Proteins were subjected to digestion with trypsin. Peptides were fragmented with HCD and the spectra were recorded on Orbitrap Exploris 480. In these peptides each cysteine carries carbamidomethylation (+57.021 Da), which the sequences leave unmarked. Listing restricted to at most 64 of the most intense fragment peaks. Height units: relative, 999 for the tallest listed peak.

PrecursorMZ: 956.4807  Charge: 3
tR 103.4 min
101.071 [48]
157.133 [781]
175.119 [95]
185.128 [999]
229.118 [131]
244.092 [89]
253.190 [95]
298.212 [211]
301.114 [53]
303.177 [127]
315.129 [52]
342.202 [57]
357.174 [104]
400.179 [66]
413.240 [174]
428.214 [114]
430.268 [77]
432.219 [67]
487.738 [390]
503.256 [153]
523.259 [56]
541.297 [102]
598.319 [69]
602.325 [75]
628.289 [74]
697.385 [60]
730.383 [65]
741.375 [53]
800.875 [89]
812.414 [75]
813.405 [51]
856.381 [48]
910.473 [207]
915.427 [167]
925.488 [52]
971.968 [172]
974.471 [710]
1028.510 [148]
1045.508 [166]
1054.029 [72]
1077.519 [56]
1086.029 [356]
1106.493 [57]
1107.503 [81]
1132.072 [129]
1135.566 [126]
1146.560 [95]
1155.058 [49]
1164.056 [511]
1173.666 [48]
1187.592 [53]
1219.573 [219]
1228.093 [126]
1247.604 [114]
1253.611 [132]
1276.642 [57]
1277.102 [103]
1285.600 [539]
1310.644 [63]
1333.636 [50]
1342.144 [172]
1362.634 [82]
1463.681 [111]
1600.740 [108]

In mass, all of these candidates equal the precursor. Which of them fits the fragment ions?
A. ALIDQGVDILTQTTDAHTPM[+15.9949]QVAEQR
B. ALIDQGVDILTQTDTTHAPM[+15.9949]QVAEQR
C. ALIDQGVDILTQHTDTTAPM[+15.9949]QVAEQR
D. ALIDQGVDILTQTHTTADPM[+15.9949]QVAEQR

Choose C, ALIDQGVDILTQHTDTTAPM[+15.9949]QVAEQR.

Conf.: high
Fragment matches:
mz,ion
101.071,immonium Q
157.133,a2
175.119,y1
185.128,b2
229.118,internal-ID
244.092,internal-DQ
298.212,b3
301.114,internal-DQG
303.177,y2
342.202,internal-LID
357.174,internal-IDQ
413.240,b4
428.214,internal-QVAE
432.219,y3
487.738,y8(2+)
503.256,y4
523.259,y9(2+)
541.297,b5
598.319,b6
602.325,y5
697.385,b7
730.383,y6
800.875,y14(2+)
812.414,b8
856.381,y15-NH3(2+)
910.473,y8-CH4SO
915.427,y16(2+)
925.488,b9
971.968,y17(2+)
974.471,y8
1028.510,y18(2+)
1045.508,y9
1054.029,y19-CH4SO(2+)
1077.519,y19-NH3(2+)
1086.029,y19(2+)
1132.072,y21-CH4SO(2+)
1135.566,y20(2+)
1146.560,y10
1155.058,y21-H2O(2+)
1164.056,y21(2+)
1219.573,y22-NH3(2+)
1228.093,y22(2+)
1247.604,y11
1253.611,y23-CH4SO(2+)
1277.102,y23-NH3(2+)
1285.600,y23(2+)
1333.636,y24-NH3(2+)
1342.144,y24(2+)
1362.634,y12
1463.681,y13
1600.740,y14